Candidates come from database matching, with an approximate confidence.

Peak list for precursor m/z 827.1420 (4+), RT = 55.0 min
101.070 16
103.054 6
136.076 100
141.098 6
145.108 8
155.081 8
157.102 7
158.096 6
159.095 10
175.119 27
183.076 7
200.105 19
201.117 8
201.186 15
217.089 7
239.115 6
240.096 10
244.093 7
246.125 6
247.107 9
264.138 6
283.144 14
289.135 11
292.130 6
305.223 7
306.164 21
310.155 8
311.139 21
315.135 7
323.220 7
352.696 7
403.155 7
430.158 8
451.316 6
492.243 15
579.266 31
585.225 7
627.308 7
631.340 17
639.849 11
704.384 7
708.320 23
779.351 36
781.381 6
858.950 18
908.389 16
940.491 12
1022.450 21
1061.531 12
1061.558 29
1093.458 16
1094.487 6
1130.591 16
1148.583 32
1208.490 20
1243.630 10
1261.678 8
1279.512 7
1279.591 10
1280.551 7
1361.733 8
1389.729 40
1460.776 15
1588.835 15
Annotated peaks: 175.119 = y1 +R, 306.164 = y2 +M, 492.243 = y3 +W, 579.266 = y4 +S, 708.320 = y5 +E, 779.351 = y6 +A, 908.389 = y7 +E, 1022.450 = y8 +N, 1093.458 = y9 +A, 1208.490 = y10 +D, 1279.512 = y11 +A, 1061.558 = b6, 1148.583 = b7 +S, 1261.678 = b8 +L, 631.340 = b8²⁺, 1389.729 = b9 +Q, 1460.776 = b10 +A, 1588.835 = b11 +Q, 858.950 = b12²⁺ +Q, 940.491 = b13²⁺ +Y, 158.096 = y1-NH3, 289.135 = y2-NH3, 1130.591 = b7-H2O, 1361.733 = a9, 200.105 = internal QA, 244.093 = internal QD, 264.138 = internal QY-CO, 283.144 = internal YF-CO, 292.130 = internal QY, 311.139 = internal YF, 430.158 = internal DANE, 101.070 = immonium Q, 136.076 = immonium Y
Top candidate: (+304.21)-RQDLEDSLQAQQYFADANEAESWMR [99%]
Mods: an iTRAQ 8-plex tag on the N-terminus | Monoisotopic mass: 3304.5362 Da | Precursor mass error: +0.8 ppm | Intensity explained: 73% | Protein's organism: Homo sapiens | Measured neutral mass: 3304.539 Da | Stretches of unproven order: R1-D6

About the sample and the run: Taxonomy: Homo sapiens. The protease here was trypsin. For these measurements the instrument was TripleTOF 5600.